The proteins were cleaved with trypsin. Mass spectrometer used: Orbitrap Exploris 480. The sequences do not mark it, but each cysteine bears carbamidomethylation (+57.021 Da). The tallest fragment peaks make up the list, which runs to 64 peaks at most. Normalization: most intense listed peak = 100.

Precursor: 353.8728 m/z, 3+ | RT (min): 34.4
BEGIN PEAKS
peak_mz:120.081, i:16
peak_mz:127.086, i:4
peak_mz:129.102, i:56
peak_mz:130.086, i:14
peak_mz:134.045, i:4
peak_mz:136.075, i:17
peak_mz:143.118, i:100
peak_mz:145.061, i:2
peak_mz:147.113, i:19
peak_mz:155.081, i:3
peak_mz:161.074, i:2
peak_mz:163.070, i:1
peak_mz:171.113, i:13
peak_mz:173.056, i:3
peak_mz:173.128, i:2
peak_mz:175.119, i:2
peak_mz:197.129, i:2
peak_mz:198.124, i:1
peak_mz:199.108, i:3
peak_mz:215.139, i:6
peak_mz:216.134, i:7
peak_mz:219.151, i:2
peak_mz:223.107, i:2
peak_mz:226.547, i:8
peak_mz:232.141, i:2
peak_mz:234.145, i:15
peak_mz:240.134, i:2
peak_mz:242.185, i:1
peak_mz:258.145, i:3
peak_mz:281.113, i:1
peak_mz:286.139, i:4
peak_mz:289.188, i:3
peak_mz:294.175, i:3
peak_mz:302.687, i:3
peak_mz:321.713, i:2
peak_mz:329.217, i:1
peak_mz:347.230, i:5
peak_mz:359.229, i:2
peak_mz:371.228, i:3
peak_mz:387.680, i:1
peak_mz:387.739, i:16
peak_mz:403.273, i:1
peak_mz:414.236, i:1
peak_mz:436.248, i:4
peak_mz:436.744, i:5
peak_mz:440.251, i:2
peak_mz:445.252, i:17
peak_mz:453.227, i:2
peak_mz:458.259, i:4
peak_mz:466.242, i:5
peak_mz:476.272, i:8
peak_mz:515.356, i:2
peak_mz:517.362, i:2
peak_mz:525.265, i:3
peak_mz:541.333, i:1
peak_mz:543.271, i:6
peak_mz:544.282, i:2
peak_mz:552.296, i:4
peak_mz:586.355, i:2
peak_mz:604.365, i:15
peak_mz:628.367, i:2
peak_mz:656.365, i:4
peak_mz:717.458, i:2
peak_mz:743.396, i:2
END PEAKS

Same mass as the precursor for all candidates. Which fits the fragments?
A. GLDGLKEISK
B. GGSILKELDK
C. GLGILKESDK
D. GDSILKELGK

Which one? A, GLDGLKEISK. b and y ions matched in the spectrum: 11 for A, 1 for B, 3 for C and 3 for D.

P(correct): 99%
Fragment annotation: 129.10: y1-H2O, 130.09: y1-NH3, 143.12: a2, 145.06: internal DG-CO, 147.11: y1, 171.11: b2, 173.06: internal DG, 216.13: y2-H2O, 234.15: y2, 242.19: internal LK, 258.15: a3, 286.14: b3, 294.18: y5-NH3++, 302.69: y5++, 329.22: y3-H2O, 347.23: y3, 359.23: y6++, 371.23: internal LKE, 387.74: y7++, 414.24: internal DGLK, 436.25: y8-H2O++, 436.74: y8-NH3++, 445.25: y8++, 458.26: y4-H2O, 476.27: y4, 586.36: y5-H2O, 604.37: y5